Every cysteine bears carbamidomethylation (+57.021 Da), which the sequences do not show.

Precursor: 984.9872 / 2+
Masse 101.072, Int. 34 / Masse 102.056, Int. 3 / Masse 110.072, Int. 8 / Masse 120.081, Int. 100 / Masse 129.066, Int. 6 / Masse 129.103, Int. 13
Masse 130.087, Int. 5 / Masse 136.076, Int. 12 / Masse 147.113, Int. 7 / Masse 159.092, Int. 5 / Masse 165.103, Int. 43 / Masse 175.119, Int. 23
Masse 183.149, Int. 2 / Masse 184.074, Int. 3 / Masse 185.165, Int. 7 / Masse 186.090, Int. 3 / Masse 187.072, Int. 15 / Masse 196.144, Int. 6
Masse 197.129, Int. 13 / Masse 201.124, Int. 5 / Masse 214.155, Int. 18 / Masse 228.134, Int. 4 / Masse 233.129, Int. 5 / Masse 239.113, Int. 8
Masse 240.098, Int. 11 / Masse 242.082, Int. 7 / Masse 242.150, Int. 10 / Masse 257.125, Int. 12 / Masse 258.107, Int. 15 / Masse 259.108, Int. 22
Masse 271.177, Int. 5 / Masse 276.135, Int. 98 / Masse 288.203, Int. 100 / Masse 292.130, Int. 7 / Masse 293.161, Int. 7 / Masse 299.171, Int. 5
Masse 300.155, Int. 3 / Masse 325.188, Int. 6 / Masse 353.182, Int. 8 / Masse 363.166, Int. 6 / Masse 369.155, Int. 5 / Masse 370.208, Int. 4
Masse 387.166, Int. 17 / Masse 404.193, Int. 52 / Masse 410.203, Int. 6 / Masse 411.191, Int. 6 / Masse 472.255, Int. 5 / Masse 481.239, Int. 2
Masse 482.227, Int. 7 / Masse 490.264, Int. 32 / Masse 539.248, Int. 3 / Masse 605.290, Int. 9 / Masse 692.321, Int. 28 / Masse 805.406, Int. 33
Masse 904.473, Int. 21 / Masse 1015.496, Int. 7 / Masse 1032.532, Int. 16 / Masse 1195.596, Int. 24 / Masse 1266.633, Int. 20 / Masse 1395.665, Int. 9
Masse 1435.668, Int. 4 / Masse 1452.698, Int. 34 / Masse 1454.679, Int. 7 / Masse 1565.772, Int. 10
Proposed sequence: FQQIGEAYQVLSDSDLR
ID confidence: high
Other possibilities: none close
Chemical formula: C86H133N23O30; Calculated monoisotopic mass: 1967.9589 Da; Matched intensity: 80%; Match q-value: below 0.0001; Protein: DnaJ domain-containing protein (NCU06052, Q7S4Z8); Species: Neurospora crassa; Measured neutral mass: 1967.960 Da; Residues whose order the peaks leave open: F1-Q2, S14-D15
Explained peaks: 101.072 imm(Q), 102.056 imm(E), 120.081 imm(F), 136.076 imm(Y), 175.119 y1, 187.072 internal GE, 201.124 internal LS, 214.155 internal QI-CO, 228.134 internal QV, 240.098 internal GEA-H2O, 242.150 internal QI, 257.125 internal QQ, 258.107 internal GEA, 259.108 b2-NH3, 271.177 y2-NH3, 276.135 b2, 288.203 y2, 292.130 internal YQ, 299.171 internal QIG, 300.155 internal IGE, 363.166 internal AYQ, 370.208 internal QQI, 387.166 b3-NH3, 404.193 b3, 472.255 y4-H2O, 490.264 y4, 605.290 y5, 692.321 y6, 805.406 y7, 904.473 y8, 1032.532 y9, 1195.596 y10, 1266.633 y11, 1395.665 y12, 1435.668 y13-NH3, 1452.698 y13, 1565.772 y14

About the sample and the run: Sample origin: Neurospora crassa. The protease here was trypsin. Acquired on Q Exactive.